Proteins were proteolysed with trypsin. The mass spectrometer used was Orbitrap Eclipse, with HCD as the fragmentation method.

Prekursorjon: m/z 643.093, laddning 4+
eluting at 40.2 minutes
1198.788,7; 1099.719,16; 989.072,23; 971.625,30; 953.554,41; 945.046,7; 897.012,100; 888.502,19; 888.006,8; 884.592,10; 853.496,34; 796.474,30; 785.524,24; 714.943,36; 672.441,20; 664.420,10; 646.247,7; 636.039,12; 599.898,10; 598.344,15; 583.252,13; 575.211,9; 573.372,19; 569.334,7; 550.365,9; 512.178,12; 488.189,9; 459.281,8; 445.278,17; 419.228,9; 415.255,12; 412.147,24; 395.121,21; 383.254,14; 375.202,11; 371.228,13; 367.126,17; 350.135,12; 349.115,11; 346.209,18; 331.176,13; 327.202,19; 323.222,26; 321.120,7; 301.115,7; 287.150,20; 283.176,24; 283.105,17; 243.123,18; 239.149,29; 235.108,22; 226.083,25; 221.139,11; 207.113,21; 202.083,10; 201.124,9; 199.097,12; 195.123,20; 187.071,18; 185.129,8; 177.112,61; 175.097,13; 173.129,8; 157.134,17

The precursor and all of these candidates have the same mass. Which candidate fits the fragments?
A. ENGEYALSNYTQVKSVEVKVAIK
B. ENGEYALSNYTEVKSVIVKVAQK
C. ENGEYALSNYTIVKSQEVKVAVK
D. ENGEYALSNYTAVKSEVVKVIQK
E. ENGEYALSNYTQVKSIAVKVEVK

ENGEYALSNYTEVKSVIVKVAQK, option B.

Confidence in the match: 99%
Ion assignments: y3 +AQK = 346.209; y4 +V = 445.278; y5 +K = 573.372; y6 +V = 672.441; y7 +I = 785.524; y8 +V = 884.592; y9 +S = 971.625; y10 +K = 1099.719; y10++ = 550.365; y11 +V = 1198.788; y11++ = 599.898; y12++ +E = 664.420; y13++ +T = 714.943; y14++ +Y = 796.474; y15++ +N = 853.496; y15+++ = 569.334; y16++ +S = 897.012; y16+++ = 598.344; y17++ +L = 953.554; y17+++ = 636.039; y18++ +A = 989.072; b3 +ENG = 301.115; y16-H2O++ = 888.006; y16-NH3++ = 888.502; y17-NH3++ = 945.046; b2-H2O = 226.083; b3-H2O = 283.105; b4-H2O = 412.147; b5-H2O = 575.211; b6-H2O = 646.247; int. AL-CO = 157.134; int. LS-CO = 173.129; int. AL = 185.129; int. GE = 187.071; int. LS = 201.124; int. SN = 202.083; int. YA-CO = 207.113; int. YA = 235.108; int. GEY = 350.135